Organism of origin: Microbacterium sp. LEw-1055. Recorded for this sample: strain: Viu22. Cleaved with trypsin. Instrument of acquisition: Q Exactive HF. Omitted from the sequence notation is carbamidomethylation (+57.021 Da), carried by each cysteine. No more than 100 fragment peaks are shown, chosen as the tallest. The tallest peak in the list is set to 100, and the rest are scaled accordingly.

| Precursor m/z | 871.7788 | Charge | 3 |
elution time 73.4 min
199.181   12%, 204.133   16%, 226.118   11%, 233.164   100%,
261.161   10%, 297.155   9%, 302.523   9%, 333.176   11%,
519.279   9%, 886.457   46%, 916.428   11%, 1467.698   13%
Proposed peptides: {"FIGGVDIEGRPLEDSAAPGAAASVEGK": 0.60}
Precursor neutral mass: 2612.315 Da
Fragment matches: 204.133 [y2], 226.118 [int. APG], 233.164 [a2], 261.161 [b2], 297.155 [int. AAPG], 333.176 [y3], 519.279 [y5], 886.457 [y10]